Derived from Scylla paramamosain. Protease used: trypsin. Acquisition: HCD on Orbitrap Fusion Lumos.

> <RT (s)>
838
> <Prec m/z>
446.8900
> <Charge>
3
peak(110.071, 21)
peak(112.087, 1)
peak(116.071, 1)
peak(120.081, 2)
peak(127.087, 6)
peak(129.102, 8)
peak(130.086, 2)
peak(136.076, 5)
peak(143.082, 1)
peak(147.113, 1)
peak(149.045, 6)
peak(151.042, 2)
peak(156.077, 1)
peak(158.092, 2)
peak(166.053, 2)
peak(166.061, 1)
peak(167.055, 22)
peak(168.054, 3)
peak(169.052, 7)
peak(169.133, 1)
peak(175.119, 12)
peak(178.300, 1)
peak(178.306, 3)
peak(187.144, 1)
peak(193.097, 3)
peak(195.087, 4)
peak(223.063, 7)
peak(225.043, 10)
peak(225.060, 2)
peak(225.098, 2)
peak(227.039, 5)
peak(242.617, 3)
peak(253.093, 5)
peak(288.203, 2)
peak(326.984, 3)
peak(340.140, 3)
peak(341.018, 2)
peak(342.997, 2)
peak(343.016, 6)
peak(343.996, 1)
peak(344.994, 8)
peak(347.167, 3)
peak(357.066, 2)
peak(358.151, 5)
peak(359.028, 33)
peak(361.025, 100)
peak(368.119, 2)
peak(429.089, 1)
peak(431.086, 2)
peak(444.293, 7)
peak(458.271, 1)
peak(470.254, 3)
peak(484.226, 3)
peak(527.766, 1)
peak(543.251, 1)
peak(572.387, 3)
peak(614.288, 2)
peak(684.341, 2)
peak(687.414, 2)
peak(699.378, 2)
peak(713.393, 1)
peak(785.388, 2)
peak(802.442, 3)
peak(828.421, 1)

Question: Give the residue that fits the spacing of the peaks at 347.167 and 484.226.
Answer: Here the gap is 137.059, a match for histidine (H) with its residue mass of 137.059.

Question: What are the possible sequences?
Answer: HGYPVTSIHGDR
Estimated probability: 99%

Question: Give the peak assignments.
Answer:
ion	m/z
Imm-H	110.071
Imm-R-NH3	112.087
Imm-Y	136.076
y1-NH3	158.092
y1	175.119
b2	195.087
y4(2+)	242.617
b3-H2O	340.140
y3	347.167
b3	358.151
y4	484.226
y6	684.341
y7	785.388